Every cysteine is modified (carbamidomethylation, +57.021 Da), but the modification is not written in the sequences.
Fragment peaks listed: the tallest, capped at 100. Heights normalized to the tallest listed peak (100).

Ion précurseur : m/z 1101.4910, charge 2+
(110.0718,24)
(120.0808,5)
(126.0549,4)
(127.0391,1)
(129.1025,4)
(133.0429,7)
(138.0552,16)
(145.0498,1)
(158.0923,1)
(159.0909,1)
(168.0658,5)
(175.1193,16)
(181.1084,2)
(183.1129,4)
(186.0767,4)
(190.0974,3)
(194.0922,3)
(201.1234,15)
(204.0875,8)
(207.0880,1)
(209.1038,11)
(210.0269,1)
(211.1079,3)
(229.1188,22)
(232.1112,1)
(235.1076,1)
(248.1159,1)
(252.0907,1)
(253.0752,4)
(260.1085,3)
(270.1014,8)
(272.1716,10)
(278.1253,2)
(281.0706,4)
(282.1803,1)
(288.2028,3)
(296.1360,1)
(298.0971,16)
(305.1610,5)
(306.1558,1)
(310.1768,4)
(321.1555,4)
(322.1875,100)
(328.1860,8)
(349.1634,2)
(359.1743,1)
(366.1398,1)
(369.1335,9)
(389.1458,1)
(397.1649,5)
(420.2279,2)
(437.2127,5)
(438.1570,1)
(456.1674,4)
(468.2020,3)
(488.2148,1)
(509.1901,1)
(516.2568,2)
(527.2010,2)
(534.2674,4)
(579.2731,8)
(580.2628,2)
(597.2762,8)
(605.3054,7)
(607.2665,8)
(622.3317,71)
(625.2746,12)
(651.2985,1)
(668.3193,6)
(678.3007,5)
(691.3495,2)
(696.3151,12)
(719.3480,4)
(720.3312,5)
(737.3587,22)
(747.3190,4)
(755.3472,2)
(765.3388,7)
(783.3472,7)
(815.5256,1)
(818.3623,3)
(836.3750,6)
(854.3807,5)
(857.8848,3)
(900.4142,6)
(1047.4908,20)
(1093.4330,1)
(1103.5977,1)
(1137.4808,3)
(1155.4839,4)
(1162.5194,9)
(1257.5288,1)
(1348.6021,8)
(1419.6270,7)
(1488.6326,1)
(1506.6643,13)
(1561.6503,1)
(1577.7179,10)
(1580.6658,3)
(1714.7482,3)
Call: EVVCHASAWDFYN(+0.98)GKDFR
ID confidence: 99%
Modified residues: deamidation on N13; Elemental formula: C99H136N26O30S; Calculated monoisotopic mass: 2200.9636 Da; Error: +1.7 ppm; Cleavages seen: 15 of 17; Species: Homo sapiens; Precursor neutral mass: 2200.967 Da; Residues the ladder does not order: E1-V2, G14-K15
Interpreted peaks: 110.07 imm(H), 120.08 imm(F), 133.04 imm(C(cam)), 158.09 y1-NH3, 159.09 imm(W), 175.12 y1, 181.11 int HA-CO, 201.12 a2, 209.10 int HA, 211.11 b2-H2O, 229.12 b2, 232.11 int VC-CO, 260.11 int VC, 270.10 int CH-CO, 278.13 int HAS-H2O, 296.14 int HAS, 298.10 int CH, 305.16 y2-NH3, 310.18 b3-H2O, 322.19 y2, 328.19 b3, 359.17 int VVC, 369.13 int CHA, 397.16 int VCH, 437.21 y3, 456.17 int CHAS, 468.20 int VCHA, 488.21 b4, 605.31 y5-NH3, 607.27 b5-H2O, 622.33 y5, 625.27 b5, 668.32 a6, 678.30 b6-H2O, 696.32 b6, 719.35 y6-H2O, 720.33 y6-NH3, 737.36 y6, 755.35 a7, 765.34 b7-H2O, 783.35 b7, 836.38 b8-H2O, 854.38 b8, 857.88 y14²⁺, 900.41 y7, 1047.49 y8, 1137.48 b10-H2O, 1155.48 b10, 1162.52 y9, 1348.60 y10, 1419.63 y11, 1488.63 y12-H2O, 1506.66 y12, 1577.72 y13, 1580.67 b13, 1714.75 y14

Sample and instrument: The sample was sourced from Homo sapiens. The sample: material: ejaculated spermatozoa. enzyme=trypsin. Fragmentation: HCD.